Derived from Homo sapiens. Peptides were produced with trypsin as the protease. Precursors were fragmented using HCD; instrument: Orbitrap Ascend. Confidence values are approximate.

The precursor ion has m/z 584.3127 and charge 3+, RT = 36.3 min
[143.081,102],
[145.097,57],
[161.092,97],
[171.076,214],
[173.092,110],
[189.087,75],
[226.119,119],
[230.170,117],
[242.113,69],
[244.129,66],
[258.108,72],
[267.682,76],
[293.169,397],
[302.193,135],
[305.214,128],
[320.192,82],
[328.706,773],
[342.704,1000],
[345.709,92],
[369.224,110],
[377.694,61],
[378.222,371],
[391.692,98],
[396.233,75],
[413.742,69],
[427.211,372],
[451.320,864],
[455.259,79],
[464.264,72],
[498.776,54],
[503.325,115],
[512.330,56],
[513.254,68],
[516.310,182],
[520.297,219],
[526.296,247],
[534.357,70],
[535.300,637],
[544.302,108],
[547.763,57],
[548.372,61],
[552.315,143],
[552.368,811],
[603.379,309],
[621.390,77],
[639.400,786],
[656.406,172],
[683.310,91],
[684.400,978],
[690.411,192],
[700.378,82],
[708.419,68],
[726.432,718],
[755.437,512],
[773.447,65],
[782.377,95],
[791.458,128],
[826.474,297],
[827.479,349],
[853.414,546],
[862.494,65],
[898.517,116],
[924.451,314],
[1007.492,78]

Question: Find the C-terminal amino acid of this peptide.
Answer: Lysine (K)

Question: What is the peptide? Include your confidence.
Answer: [+304.2071]-PNS[+79.9663]VAATSSTK[+304.2071]
ID confidence: high, 99%

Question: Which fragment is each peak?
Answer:
y1	451.320
y2	552.368
y3	639.400
y4	726.432
y5	827.479
y6	898.517
b2	516.310
b3	683.310
b4	782.377
b5	853.414
b6	924.451
y2-H2O	534.357
y2-H2O++	267.682
y3-H2O	621.390
y4-H2O	708.419
y8-NH3++	526.296
b4-H3PO4	684.400
b5-H3PO4	755.437
b6-H3PO4	826.474
b7-H2O	1007.492
internal-AA	143.081
internal-AT-CO	145.097
internal-TS-CO	161.092
internal-TS-H2O	171.076
internal-AT	173.092
internal-TS	189.087
internal-AAT-H2O	226.119
internal-AAT	244.129
tag ion	305.214

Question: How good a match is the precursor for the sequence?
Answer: By calculation the m/z is 584.3126, which means an error of +0.2 ppm.

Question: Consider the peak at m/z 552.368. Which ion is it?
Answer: Identity of m/z 552.368: y2 - the last 2 residues (TK), charge 1+.

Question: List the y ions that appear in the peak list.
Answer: y1, y2, y3, y4, y5 and y6.

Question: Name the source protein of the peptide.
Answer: Protein TANC1 (TANC1, Q9C0D5), residues 311 to 321.